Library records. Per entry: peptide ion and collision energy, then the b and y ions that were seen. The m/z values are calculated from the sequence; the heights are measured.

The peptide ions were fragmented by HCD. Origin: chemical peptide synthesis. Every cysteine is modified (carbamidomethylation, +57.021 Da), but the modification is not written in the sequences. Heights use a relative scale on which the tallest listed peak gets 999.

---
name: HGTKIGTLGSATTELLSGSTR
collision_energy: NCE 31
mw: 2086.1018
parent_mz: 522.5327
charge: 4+
Mz: [507.252, 420.220, 620.336, 677.852, 734.394, 733.420, 562.807, 613.330, 512.283, 175.119, 363.199, 195.088, 310.672, 476.764, 695.383, 808.468, 862.463, 1023.558]
int: [999, 390, 390, 360, 140, 100, 90, 80, 70, 60, 50, 40, 30, 30, 30, 20, 20, 20]
ion: ["y5", "y4", "y6", "b14++", "b15++", "y7", "b12++", "b13++", "b11++", "y1", "y3", "b2", "y6++", "b10++", "b7", "b8", "y8", "b11"]

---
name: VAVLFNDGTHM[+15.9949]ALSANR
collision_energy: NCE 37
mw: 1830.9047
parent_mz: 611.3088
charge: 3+
Mz: [171.113, 631.352, 447.231, 270.181, 560.315, 725.331, 778.388, 175.119, 651.796, 458.227, 781.873, 915.447, 537.261, 360.199, 1073.516, 594.775, 289.162, 508.751, 1302.586, 1188.543]
int: [999, 539, 390, 300, 210, 210, 200, 180, 180, 160, 110, 110, 90, 80, 80, 70, 40, 40, 30, 20]
ion: ["b2", "y6", "y4", "b3", "y5", "y13++", "y7", "y1", "y12++", "y8++", "y14++", "y8", "y10++", "y3", "y10", "y11++", "y2", "y9++", "y12", "y11"]

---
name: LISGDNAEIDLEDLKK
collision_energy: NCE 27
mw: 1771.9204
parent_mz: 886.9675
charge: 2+
Mz: [773.883, 1546.760, 227.175, 860.472, 1102.599, 973.556, 745.445, 830.425, 1173.636, 1287.679, 730.367, 1459.728, 314.207, 503.319, 632.361, 800.378, 147.113, 275.208, 388.292, 486.256, 644.343, 671.336, 1028.490, 1402.706, 600.299, 701.857, 913.463]
int: [999, 566, 333, 300, 266, 233, 166, 166, 166, 166, 133, 133, 100, 100, 100, 100, 67, 67, 67, 67, 67, 67, 67, 67, 33, 33, 33]
ion: ["y14++", "y14", "b2", "y7", "y9", "y8", "y6", "y15++", "y10", "y11", "y13++", "y13", "b3", "y4", "y5", "b8", "y1", "y2", "y3", "b5", "y11++", "b7", "b10", "y12", "b6", "y12++", "b9"]

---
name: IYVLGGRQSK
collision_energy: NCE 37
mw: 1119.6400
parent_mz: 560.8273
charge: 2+
Mz: [277.155, 745.432, 632.347, 844.500, 1007.563, 373.219, 376.223, 422.754, 575.326, 147.113, 316.677, 234.145, 362.203, 518.305]
int: [999, 949, 839, 759, 180, 160, 140, 100, 80, 40, 40, 20, 20, 10]
ion: ["b2", "y7", "y6", "y8", "y9", "y7++", "b3", "y8++", "y5", "y1", "y6++", "y2", "y3", "y4"]

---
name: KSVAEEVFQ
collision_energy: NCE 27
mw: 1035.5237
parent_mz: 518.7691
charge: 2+
Mz: [147.076, 743.393, 890.462, 294.145, 644.325, 515.282, 315.203, 386.240, 393.213]
int: [999, 869, 739, 579, 200, 130, 40, 40, 20]
ion: ["y1", "b7", "b8", "y2", "b6", "b5", "b3", "b4", "y3"]

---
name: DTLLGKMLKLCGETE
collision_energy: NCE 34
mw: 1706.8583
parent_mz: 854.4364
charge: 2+
Mz: [330.166, 217.082, 1265.623, 836.382, 249.108, 148.060, 443.250, 1080.506, 872.491, 689.857, 759.407, 949.466, 595.203, 500.271, 633.315, 1208.601, 708.287, 730.386, 746.399, 796.923, 1113.670, 1378.707, 780.910, 435.172, 628.366, 1000.586, 604.804, 637.354]
int: [999, 754, 693, 550, 530, 387, 387, 387, 326, 306, 285, 265, 224, 204, 204, 163, 143, 143, 143, 143, 143, 122, 102, 82, 82, 82, 61, 61]
ion: ["b3", "b2", "y11", "y7", "y2", "y1", "b4", "y9", "b8", "y12++", "b7", "y8", "y5", "b5", "y11++", "y10", "y6", "b13++", "y13++", "y14++", "b10", "y12", "b14++", "y4", "b6", "b9", "y10++", "b11++"]

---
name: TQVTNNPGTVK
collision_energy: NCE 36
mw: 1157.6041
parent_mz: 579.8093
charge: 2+
Mz: [230.114, 501.303, 929.505, 830.437, 147.113, 615.346, 729.389, 329.182, 246.181, 347.229, 404.250, 658.315]
int: [999, 669, 380, 360, 130, 120, 120, 100, 80, 60, 50, 10]
ion: ["b2", "y5", "y9", "y8", "y1", "y6", "y7", "b3", "y2", "y3", "y4", "b6"]

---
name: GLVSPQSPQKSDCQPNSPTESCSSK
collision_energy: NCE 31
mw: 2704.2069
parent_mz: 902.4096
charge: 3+
Mz: [895.383, 1193.510, 982.415, 568.240, 171.113, 270.181, 357.213, 597.259, 1096.458, 481.208, 697.282, 1175.008, 1018.936, 798.330, 321.177, 448.195, 234.145, 1062.452, 1218.524, 669.357, 1512.711, 147.113, 491.711, 1224.622, 1481.599, 1126.481, 1683.658, 582.325, 954.449, 1384.653, 692.830]
int: [999, 999, 589, 500, 470, 430, 280, 280, 190, 180, 180, 180, 160, 140, 120, 100, 90, 90, 90, 70, 70, 60, 60, 50, 50, 40, 40, 30, 30, 30, 20]
ion: ["y8", "y11", "y9", "y5", "b2", "b3", "b4", "y11++", "y10", "y4", "y6", "y21++", "y18++", "y7", "y3", "y8++", "y2", "y19++", "y22++", "b7", "b14", "y1", "y9++", "b12", "y13", "y20++", "y15", "b6", "b18++", "b13", "b13++"]

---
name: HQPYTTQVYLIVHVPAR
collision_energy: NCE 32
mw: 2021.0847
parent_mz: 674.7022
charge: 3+
Mz: [266.125, 579.336, 1067.636, 678.405, 343.209, 791.489, 442.277, 955.463, 175.119, 878.991, 904.573, 856.395, 1166.704, 1118.526, 559.767, 290.172, 1294.763, 1231.611, 339.706, 314.148, 396.248, 616.309, 478.235, 627.289, 428.701, 246.156, 728.336, 1395.811]
int: [999, 829, 699, 659, 619, 619, 420, 420, 320, 320, 320, 310, 220, 210, 180, 160, 150, 140, 130, 120, 120, 120, 110, 110, 100, 80, 70, 70]
ion: ["b2", "y5", "y9", "y6", "y3", "y7", "y4", "b8", "y1", "y15++", "y8", "b7", "y10", "b9", "b9++", "y5++", "y11", "b10", "y6++", "b5++", "y7++", "b10++", "b8++", "b5", "b7++", "y2", "b6", "y12"]

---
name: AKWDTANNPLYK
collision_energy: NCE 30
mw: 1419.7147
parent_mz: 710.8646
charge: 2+
Mz: [1221.590, 200.139, 1035.510, 920.484, 520.313, 675.346, 386.219, 310.176, 819.436, 147.113, 748.399, 901.416, 634.356, 1111.553, 501.246, 602.293, 451.212, 611.299, 673.330, 787.373, 423.260, 499.738, 1274.616]
int: [999, 629, 629, 380, 320, 310, 260, 250, 230, 200, 200, 150, 120, 120, 100, 100, 80, 60, 60, 30, 20, 20, 20]
ion: ["y10", "b2", "y9", "y8", "y4", "y11++", "b3", "y2", "y7", "y1", "y6", "b8", "y5", "b10", "b4", "b5", "b8++", "y10++", "b6", "b7", "y3", "b9++", "b11"]

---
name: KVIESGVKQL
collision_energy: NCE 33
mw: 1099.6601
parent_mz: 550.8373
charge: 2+
Mz: [388.255, 713.419, 228.171, 260.160, 485.290, 841.514, 873.504, 631.377, 341.255, 614.351, 760.420, 132.102, 470.297, 972.572, 544.345, 557.329, 357.213]
int: [999, 937, 749, 749, 749, 749, 749, 500, 437, 375, 375, 250, 250, 250, 187, 187, 62]
ion: ["y3", "b7", "b2", "y2", "b9++", "b8", "y8", "y6", "b3", "b6", "y7", "y1", "b4", "y9", "y5", "b5", "b7++"]